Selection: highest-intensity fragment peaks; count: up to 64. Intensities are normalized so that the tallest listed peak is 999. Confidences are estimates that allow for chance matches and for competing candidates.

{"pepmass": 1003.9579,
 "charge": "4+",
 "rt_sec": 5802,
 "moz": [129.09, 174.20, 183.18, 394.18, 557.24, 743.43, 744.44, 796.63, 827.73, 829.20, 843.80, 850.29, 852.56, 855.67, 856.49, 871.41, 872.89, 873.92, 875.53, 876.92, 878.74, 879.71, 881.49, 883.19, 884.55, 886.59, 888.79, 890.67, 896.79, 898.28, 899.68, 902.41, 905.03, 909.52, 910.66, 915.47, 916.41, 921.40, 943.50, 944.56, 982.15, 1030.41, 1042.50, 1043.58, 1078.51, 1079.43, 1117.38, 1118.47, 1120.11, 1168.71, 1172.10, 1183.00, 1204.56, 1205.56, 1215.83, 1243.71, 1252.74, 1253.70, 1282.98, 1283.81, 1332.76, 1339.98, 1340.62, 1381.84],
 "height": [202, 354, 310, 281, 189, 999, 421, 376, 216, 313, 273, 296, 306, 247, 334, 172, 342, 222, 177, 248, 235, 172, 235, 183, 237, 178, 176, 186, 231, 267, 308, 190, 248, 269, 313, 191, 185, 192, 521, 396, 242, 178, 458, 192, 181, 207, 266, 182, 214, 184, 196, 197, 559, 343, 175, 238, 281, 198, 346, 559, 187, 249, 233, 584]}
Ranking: {"IRQPSVDLTDDDQTSSVPHSAISDIMSSDQETYSC(cam)K": "90%"}
Monoisotopic mass: 4011.7950 Da | Mass error: +1.9 ppm | Share of listed intensity explained: 21% | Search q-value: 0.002 | Precursor neutral mass: 4011.802 Da
Assigned peaks: 1204.56 y10; 796.63 b7; 1282.98 b24++; 1205.56 y10 13C; 394.18 y3; 909.52 b8; 1117.38 y9; 1339.98 b25++; 129.09 y1-H2O; 915.47 y7; 557.24 y4; 1118.47 y9 13C; 1078.51 y19++; 1030.41 y8

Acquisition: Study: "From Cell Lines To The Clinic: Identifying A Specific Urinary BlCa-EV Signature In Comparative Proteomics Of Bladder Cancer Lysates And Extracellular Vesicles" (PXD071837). The sample originates from Homo sapiens. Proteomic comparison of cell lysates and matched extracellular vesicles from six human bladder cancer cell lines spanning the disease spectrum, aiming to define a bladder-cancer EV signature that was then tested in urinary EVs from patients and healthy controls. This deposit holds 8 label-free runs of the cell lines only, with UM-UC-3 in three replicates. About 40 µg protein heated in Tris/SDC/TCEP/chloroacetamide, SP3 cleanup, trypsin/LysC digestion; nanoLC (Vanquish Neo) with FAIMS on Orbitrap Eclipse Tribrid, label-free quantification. Digestion of the proteins employed trypsin. Setup: Orbitrap Eclipse, HCD. Fragment m/z values are accurate only to about 0.5.